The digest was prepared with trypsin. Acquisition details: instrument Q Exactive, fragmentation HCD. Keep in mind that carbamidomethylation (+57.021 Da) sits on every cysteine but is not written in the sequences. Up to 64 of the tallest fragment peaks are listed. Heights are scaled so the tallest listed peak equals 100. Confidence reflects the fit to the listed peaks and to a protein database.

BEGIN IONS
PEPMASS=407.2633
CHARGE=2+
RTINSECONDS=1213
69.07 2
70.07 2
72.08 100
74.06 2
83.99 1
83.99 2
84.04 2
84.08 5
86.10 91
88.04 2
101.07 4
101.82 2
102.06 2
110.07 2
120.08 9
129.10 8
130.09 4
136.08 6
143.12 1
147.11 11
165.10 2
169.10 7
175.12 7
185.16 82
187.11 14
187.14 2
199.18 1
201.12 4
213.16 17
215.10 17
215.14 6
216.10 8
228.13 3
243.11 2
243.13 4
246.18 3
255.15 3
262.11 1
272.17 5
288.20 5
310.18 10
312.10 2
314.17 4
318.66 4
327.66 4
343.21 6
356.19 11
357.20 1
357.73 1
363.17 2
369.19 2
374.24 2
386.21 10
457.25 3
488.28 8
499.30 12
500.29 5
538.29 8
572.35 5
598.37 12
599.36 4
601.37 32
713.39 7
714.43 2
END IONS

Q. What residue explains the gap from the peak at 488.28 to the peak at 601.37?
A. The interval measures 113.09 and matches leucine or isoleucine (L/I), residue mass 113.08.

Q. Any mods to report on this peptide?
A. No modification to report.

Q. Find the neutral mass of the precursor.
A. Taking the proton mass 1.00728 off the m/z and then multiplying by 2 gives 812.512 Da.

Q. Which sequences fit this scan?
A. VILNQVK
Probability correct: 98%
Close rivals: none

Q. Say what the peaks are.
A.
72.08: imm(V)
84.04: imm(Q-NH3)
84.08: imm(K-NH3)
86.10: imm(L/I)
101.07: imm(Q)
129.10: y1-H2O
130.09: y1-NH3
147.11: y1
185.16: a2
213.16: b2
228.13: internal LN
243.11: internal NQ
246.18: y2
356.19: internal LNQ
357.73: y6²⁺
374.24: y3
488.28: y4
601.37: y5

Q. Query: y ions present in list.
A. y1, y2, y3, y4, y5 and y6.

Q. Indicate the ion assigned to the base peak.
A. The ion imm(V) gives the peak at m/z 72.08; it corresponds to the immonium ion of valine.